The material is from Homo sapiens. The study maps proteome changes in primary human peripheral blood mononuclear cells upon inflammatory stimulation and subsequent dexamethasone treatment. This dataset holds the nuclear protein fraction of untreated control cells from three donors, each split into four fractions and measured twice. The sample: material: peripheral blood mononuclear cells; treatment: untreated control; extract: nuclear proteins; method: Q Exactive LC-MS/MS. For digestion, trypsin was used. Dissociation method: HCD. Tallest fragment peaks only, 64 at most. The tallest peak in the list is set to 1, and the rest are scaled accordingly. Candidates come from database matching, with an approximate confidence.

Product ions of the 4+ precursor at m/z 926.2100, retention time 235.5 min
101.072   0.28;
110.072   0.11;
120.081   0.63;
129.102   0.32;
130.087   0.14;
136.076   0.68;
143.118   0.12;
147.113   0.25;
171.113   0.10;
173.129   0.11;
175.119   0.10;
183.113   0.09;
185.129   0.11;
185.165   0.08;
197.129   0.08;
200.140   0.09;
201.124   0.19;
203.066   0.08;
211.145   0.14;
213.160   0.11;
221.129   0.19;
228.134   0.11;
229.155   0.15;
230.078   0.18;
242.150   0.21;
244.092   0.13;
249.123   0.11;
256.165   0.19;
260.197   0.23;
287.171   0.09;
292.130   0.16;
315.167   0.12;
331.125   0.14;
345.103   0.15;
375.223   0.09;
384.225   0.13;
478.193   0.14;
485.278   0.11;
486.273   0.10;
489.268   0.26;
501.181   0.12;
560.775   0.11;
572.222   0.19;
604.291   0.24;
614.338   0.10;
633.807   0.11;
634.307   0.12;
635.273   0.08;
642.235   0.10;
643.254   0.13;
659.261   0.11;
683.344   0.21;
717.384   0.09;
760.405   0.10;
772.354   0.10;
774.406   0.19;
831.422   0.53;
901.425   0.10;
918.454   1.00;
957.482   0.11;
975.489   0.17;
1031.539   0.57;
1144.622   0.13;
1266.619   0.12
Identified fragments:
147.11: y1+ +K
260.20: y2+ +I
375.22: y3+ +D
489.27: y4+ +N
604.29: y5+ +D
717.38: y6+ +I
774.41: y7+ +G
831.42: y8+ +G
918.45: y9+ +S
1031.54: y10+ +I
1144.62: y11+ +I
256.17: b3+ +AAI
384.23: b4+ +Q
485.28: b5+ +T
760.41: b7+ +FQ
975.49: b9+ +NT
1266.62: b11+ +YQ
129.10: y1-H2O+
130.09: y1-NH3+
901.43: y9-NH3+
614.34: b6-H2O+
957.48: b9-H2O+
143.12: int(AV-CO)
171.11: int(AV)
173.13: int(VT-CO)
183.11: int(VT-H2O)
185.13: int(AI)
185.17: int(VL-CO)
200.14: int(QV-CO)
201.12: int(VT)
203.07: int(SD)
213.16: int(VL)
221.13: int(TF-CO)
228.13: int(QV)
230.08: int(DN)
242.15: int(IQ)
244.09: int(DQ)
249.12: int(TF)
292.13: int(YQ)
315.17: int(ISGG)
331.13: int(SDQ)
345.10: int(DND)
101.07: imm. Q
120.08: imm. F
136.08: imm. Y
First choice: AAIQTFQNTYQVLAVTFN[Deamidated]DTSDQIISGGIDNDIK, 65% or AAIQTFQNTYQVLAVTFNDTSDQ[Deamidated]IISGGIDNDIK, 20% or AAIQTFQNTYQVLAVTFNDTSDQIISGGIDNDIK selected as M+1, 10%
Measured neutral mass: 3700.811 Da